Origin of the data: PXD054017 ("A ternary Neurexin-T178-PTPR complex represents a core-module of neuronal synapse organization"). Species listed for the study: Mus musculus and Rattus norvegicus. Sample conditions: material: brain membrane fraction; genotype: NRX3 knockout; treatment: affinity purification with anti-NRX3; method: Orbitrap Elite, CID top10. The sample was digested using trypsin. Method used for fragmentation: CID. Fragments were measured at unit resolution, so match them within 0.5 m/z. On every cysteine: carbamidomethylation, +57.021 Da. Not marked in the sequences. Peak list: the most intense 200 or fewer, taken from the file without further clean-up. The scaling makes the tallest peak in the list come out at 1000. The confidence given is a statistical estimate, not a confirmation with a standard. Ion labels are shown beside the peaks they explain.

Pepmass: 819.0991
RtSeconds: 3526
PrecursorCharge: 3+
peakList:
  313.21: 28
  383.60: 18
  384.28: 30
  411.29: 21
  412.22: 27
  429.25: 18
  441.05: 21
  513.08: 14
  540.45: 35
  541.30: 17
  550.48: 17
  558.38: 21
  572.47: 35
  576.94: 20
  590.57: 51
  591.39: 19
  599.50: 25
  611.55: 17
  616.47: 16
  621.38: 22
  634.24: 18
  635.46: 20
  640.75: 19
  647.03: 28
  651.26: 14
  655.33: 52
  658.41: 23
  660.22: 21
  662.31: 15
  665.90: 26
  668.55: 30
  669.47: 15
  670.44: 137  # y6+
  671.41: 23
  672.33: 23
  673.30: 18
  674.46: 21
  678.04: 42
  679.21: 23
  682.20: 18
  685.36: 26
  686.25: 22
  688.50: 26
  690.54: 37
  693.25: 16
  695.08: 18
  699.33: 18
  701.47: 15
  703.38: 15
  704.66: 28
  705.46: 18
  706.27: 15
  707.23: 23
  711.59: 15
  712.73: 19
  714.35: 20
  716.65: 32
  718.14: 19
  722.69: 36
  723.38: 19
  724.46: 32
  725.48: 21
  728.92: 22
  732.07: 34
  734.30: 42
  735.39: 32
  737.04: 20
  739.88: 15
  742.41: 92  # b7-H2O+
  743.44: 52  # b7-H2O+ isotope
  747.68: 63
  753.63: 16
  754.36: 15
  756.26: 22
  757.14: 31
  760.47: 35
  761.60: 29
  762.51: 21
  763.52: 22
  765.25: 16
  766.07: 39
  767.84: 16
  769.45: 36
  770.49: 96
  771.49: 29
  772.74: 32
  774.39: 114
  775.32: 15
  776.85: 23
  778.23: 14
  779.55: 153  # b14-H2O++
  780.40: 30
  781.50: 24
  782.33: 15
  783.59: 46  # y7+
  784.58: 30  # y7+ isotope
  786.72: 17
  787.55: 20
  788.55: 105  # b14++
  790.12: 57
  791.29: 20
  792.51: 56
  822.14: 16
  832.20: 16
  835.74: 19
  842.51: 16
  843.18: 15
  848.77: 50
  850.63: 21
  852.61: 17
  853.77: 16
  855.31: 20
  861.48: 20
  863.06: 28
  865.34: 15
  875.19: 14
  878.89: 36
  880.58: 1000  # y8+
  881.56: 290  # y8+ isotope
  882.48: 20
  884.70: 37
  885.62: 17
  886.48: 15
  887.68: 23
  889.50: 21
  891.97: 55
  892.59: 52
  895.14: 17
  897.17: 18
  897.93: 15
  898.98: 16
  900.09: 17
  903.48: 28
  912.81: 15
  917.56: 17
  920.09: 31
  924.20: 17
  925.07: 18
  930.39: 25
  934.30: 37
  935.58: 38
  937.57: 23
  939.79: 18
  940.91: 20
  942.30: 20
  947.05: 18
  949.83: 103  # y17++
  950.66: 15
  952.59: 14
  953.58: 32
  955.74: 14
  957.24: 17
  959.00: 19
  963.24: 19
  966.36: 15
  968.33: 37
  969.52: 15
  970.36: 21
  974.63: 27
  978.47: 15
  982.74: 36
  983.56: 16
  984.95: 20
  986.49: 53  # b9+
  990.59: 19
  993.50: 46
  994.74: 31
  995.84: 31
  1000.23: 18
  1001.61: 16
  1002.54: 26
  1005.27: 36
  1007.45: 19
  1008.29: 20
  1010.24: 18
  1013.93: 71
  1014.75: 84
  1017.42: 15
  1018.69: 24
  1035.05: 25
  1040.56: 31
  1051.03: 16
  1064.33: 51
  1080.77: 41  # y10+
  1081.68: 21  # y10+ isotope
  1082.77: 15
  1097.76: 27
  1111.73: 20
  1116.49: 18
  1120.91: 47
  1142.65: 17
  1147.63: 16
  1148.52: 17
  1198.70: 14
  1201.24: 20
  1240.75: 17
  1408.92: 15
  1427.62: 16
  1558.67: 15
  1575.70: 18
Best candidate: QSNVEDSPEKTCSIPIPTIIVK [99%]
Share of listed intensity explained: 31%
Bond coverage: 6 of 21
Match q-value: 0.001